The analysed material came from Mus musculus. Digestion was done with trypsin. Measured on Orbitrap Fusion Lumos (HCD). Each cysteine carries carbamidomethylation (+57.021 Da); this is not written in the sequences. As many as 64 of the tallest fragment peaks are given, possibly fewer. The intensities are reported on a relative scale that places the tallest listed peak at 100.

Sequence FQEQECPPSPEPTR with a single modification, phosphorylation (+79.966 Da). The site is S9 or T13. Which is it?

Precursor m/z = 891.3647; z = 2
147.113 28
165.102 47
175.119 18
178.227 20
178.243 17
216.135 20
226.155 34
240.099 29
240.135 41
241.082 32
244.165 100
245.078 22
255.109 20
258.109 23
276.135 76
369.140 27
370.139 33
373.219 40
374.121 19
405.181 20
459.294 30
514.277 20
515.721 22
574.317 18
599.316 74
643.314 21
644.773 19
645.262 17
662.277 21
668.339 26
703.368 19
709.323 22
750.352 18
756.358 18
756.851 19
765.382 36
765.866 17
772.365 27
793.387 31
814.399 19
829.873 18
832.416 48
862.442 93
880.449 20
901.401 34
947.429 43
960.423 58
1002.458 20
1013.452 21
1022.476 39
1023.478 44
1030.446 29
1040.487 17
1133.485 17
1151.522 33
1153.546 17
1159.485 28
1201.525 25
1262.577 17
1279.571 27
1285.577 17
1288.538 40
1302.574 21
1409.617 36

The ions y3 at 373.219 and y5 at 599.316 fit S9 and not T13. FQEQECPPS[+79.9663]PEPTR, with S9 as the site.

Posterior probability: 99%
Fragment matches:
175.119 y1
276.135 b2
373.219 y3
405.181 b3
599.316 y5
645.262 b5-NH3
662.277 b5
668.339 y6-H3PO4
765.382 y7-H3PO4
862.442 y8-H3PO4
960.423 y8
1022.476 y9-H3PO4
1023.478 y9-H3PO4 iso1
1151.522 y10-H3PO4
1279.571 y11-H3PO4